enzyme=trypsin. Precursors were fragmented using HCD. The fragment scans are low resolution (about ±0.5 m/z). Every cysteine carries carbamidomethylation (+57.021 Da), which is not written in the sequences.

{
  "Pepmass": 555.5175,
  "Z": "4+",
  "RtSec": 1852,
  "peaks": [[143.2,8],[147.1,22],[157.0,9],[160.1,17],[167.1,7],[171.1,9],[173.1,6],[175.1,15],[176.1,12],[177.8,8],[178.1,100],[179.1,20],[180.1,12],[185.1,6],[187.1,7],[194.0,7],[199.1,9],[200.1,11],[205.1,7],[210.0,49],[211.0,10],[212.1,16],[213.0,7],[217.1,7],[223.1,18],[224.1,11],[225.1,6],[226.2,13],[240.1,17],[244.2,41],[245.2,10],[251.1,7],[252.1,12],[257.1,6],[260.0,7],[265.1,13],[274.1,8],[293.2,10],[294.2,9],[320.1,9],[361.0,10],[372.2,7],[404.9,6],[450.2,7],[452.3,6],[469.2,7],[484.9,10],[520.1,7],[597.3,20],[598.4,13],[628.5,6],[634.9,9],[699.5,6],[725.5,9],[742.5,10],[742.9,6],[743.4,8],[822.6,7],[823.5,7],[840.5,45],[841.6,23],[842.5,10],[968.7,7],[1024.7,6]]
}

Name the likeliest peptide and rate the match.
  SSYEDGPSEGLEKPDGQAKPK (confidence 0.99)

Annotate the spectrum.
840.5 [y8], 244.2 [y2], 841.6 [y8 iso1], 147.1 [y1 or a2], 175.1 [b2], 226.2 [y2-H2O], 484.9 [y9(2+)], 742.5 [y14(2+)], 157.0 [b2-H2O], 320.1 [b3-H2O or b6(2+)], 725.5 [y7-H2O], 822.6 [y8-H2O], 968.7 [y9], 628.5 [y6]